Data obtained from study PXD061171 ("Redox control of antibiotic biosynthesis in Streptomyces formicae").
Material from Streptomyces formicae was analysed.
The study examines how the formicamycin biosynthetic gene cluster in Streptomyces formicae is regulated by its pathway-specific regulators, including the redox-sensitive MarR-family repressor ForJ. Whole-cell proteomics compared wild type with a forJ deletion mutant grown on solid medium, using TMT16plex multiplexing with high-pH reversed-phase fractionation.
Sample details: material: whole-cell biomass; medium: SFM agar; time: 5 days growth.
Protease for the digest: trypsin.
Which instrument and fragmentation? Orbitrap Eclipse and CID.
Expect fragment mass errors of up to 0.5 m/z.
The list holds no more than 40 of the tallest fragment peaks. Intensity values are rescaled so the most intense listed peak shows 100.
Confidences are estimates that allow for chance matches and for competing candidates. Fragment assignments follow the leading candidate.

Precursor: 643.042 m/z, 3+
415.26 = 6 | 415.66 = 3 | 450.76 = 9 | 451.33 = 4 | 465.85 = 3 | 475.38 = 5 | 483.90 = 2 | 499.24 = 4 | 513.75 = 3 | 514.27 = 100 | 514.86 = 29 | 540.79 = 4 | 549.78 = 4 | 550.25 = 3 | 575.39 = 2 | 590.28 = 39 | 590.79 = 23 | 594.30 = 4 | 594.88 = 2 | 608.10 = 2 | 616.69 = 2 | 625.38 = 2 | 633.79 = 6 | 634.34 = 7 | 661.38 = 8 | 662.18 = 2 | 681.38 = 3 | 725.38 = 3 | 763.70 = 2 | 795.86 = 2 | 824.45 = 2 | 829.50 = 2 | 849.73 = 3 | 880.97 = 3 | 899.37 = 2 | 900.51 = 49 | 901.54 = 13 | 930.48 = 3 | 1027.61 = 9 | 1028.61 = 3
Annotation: 451.33 = y1+; 930.48 = y6+; 465.85 = y6++; 1027.61 = y7+; 514.27 = y7++; 549.78 = y8++; 633.79 = y10++; 661.38 = b4+; 829.50 = b6+; 900.51 = b7+; 450.76 = b7++; 499.24 = b8++; 901.54 = b7+ 13C; 1028.61 = y7+ 13C
Candidate sequences:
* (+304.21)-DAGLPAAPPPGLDK(+304.21) - 0.90
PTMs: a TMTpro tag on the N-terminus and a TMTpro tag on K14
Elemental formula: C75[13C]14H145N17[15N]4O25
Calculated monoisotopic mass: 1926.1072 Da
Matched intensity: 58%
Backbone bonds with an ion: 5 of 13
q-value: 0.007
Protein's organism: Streptomyces formicae
Measured neutral mass: 1926.104 Da